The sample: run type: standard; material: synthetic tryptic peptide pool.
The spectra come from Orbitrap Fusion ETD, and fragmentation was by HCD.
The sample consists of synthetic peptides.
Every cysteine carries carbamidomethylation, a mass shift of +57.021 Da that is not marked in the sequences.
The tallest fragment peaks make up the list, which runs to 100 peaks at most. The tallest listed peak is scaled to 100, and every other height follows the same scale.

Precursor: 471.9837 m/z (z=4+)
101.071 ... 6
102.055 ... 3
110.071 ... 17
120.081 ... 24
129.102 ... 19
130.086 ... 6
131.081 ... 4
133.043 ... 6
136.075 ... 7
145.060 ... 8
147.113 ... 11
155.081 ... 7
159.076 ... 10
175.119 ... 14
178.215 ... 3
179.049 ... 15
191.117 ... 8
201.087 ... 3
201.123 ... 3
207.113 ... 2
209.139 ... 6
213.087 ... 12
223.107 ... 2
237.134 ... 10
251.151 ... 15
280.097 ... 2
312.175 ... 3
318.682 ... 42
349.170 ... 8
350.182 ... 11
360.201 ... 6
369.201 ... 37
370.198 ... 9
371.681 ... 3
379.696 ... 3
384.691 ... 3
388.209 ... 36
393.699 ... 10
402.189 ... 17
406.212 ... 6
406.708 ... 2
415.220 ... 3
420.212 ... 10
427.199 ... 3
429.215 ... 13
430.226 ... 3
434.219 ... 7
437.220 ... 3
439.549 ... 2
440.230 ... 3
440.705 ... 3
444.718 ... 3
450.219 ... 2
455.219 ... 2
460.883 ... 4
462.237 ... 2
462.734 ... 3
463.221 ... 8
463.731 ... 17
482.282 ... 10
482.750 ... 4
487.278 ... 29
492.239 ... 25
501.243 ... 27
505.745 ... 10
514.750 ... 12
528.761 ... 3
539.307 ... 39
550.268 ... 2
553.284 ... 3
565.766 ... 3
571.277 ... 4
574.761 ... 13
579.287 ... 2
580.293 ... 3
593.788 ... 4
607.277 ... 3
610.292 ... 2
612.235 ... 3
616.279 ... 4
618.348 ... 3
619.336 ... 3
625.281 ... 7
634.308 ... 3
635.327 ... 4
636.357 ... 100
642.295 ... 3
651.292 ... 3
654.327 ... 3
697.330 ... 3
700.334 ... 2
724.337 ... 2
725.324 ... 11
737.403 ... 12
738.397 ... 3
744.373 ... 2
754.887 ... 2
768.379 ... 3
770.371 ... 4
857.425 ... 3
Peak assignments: 175.119: y1 +R, 312.175: y2 +H, 369.201: y3 +G, 482.282: y4 +L, 539.307: y5 +G, 636.357: y6 +P, 318.682: y6(2+), 737.403: y7 +T, 514.750: y10(2+) +SGM(ox), 550.268: y11(2+) +A, 593.788: y12(2+) +S, 651.292: y13(2+) +D, 251.151: b2 +LH, 388.209: b3 +H, 487.278: b4 +V, 350.182: b6(2+) +PD, 393.699: b7(2+) +S, 857.425: b8 +A, 429.215: b8(2+), 501.243: b10(2+) +SG, 574.761: b11(2+) +M(ox), 625.281: b12(2+) +T, 619.336: y6-17, 482.750: y10-64(2+), 505.745: y10-18(2+), 642.295: y13-18(2+), 370.198: b3-18, 768.379: b7-18, 384.691: b7-18(2+), 420.212: b8-18(2+), 463.731: b9-18(2+), 492.239: b10-18(2+), 616.279: b12-18(2+), 131.081: SA-28 internal, 145.060: SG internal, 155.081: PG internal, 159.076: SA internal, 209.139: HV-28 internal, 213.087: PD internal, 237.134: HV internal, 110.071: imm H, 738.397: y7+i
Peptide matches:
1. LHHVPDSASGM(ox)TPGLGHR - almost certain
Modifications: oxidation on M11
Monoisotopic mass: 1883.9061 Da
Mass error: -0.2 ppm
Bond coverage: 15 of 17
Precursor neutral mass: 1883.906 Da